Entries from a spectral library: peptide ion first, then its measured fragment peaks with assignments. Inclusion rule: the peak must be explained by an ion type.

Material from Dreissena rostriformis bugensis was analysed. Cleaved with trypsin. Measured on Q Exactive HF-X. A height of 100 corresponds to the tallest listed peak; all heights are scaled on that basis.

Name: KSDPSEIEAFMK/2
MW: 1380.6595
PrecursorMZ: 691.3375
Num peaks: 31
101.107 6 a1
102.055 8 imm(E)
104.053 7 imm(M)
120.081 29 imm(F)
129.102 100 y1-H2O
130.086 24 y1-NH3
147.113 34 y1
185.092 6 int(PS)
198.124 6 b2-H2O
199.107 9 b2-NH3
216.135 7 b2
278.154 19 y2
313.152 7 b3-H2O
314.135 9 b3-NH3
331.160 33 b3
425.224 6 y3
427.218 8 int(PSEI)
496.261 14 y4
556.258 6 int(PSEIE)
627.302 9 int(PSEIEA)
682.822 12 parent-NH3++
738.388 6 y6
757.367 6 b7
886.414 9 b8
939.454 9 b9-H2O
954.462 6 y8
957.456 10 b9
1051.515 41 y9
1104.514 13 b10
1166.543 10 y10
1253.561 14 y11
P(correct): 99%

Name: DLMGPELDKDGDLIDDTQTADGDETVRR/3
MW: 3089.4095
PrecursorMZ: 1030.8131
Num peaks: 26
104.053 15 imm(M)
175.119 32 y1
201.124 62 a2
227.103 14 int(PE)
229.118 71 b2
284.125 14 int(GPE)
330.692 33 y5++
416.717 100 y7++
660.385 13 y5
674.825 56 y12++
732.339 32 y13++
756.353 17 b7
832.424 39 y7
902.933 36 y16++
954.773 62 y26+++
988.955 39 y18++
992.467 19 y27+++
1025.142 17 parent-NH3+++
1046.471 26 y19++
1101.534 12 y10-H2O
1110.524 42 y20++
1168.023 29 y21++
1207.493 14 b23-NH3++
1224.578 19 y22++
1337.610 16 y24++
1366.112 18 y25++
P(correct): 99%

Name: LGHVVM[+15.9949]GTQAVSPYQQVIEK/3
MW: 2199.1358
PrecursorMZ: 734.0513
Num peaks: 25
101.071 27 imm(Q)
110.071 31 imm(H)
129.102 100 y1-H2O
130.085 20 y1-NH3
136.076 40 imm(Y)
143.117 15 a2
147.112 29 y1
171.112 16 b2
258.144 18 y2-H2O
308.169 27 b3
389.236 19 y3
461.228 28 b9-H2O++
470.237 15 b9++
488.305 13 y4
502.775 40 y8++
505.760 34 b10++
517.236 23 int(PYQQ)
653.336 16 b6
744.417 14 y6
811.406 15 b8
939.454 16 b9
1004.544 61 y8
1010.516 42 b10
1091.575 51 y9
1092.558 29 b11-NH3
P(correct): 99%